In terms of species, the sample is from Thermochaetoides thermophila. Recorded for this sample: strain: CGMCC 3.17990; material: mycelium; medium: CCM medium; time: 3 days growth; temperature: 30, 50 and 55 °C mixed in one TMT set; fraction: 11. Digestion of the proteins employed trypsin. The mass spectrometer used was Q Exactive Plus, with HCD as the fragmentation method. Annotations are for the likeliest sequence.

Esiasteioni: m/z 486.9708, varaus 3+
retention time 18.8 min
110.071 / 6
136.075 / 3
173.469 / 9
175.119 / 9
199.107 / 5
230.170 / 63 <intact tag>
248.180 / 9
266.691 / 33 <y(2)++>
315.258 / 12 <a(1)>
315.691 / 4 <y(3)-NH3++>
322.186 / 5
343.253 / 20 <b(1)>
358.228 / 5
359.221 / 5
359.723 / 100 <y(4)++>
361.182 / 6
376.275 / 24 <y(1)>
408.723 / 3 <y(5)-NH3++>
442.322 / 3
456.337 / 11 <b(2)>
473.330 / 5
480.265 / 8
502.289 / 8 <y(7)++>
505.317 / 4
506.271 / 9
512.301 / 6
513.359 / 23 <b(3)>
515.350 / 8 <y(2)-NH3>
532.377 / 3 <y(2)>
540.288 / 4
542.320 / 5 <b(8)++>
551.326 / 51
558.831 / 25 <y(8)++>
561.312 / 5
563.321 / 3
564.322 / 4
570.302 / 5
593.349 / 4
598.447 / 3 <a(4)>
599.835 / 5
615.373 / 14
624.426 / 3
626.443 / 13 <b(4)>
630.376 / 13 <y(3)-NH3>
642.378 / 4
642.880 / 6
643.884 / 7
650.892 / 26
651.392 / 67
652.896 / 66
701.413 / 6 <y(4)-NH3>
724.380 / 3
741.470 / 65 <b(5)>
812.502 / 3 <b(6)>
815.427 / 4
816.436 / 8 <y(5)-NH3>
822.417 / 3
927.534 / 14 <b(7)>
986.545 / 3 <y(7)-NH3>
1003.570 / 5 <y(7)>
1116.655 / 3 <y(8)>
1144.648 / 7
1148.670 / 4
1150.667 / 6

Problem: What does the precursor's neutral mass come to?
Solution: That works out to 1457.891 Da: (m/z − 1.00728) × 3.

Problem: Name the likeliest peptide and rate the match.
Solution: [+229.1629]-IIGLDADRK[+229.1629]
Match confidence: 99%

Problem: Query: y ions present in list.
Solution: y1, y2, y4, y7 and y8.